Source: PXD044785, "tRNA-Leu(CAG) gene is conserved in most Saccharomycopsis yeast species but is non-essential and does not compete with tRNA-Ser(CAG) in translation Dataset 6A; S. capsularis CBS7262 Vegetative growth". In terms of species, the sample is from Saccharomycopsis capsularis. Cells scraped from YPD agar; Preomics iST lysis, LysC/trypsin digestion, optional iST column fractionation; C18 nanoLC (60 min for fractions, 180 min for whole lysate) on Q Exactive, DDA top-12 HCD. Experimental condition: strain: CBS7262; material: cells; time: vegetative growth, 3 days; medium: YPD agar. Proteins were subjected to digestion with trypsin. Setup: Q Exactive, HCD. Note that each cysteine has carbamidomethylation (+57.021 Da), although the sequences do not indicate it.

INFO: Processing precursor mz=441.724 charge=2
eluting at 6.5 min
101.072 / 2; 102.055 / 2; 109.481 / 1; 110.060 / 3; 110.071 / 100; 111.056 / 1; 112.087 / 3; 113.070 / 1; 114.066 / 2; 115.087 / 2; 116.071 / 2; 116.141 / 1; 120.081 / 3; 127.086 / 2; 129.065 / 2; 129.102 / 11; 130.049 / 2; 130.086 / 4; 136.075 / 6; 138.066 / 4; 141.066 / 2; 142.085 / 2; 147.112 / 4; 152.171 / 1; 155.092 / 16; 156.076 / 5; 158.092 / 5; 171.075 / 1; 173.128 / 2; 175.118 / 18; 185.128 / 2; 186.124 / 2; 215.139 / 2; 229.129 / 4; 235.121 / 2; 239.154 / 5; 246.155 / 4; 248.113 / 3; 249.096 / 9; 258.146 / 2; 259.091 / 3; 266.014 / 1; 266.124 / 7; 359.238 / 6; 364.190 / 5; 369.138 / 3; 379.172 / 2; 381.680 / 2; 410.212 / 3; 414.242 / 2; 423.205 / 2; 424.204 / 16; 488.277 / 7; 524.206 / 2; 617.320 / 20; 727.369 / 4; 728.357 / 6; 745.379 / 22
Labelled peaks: 175.118 [y1 +R], 246.155 [y2 +A], 359.238 [y3 +I], 488.277 [y4 +E], 617.320 [y5 +E], 745.379 [y6 +Q], 266.124 [b2 +HQ], 524.206 [b4 +EE], 158.092 [y1-NH3], 229.129 [y2-NH3], 727.369 [y6-H2O], 728.357 [y6-NH3], 364.190 [y6-H2O²⁺], 248.113 [b2-H2O], 249.096 [b2-NH3], 185.128 [internal IA], 259.091 [internal EE], 101.072 [Imm-Q], 102.055 [Imm-E], 110.071 [Imm-H], 112.087 [Imm-R-NH3]
Proposed peptide: HQEEIAR (very strong)
Formula: C36H59N13O13 | Backbone bonds with an ion: 6 of 6 | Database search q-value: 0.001 | From protein: Meiotic recombination directing protein (DASC09_020060, A0AAV5QJ79) | Position in protein: 146-152 | Order not shown by the fragments: none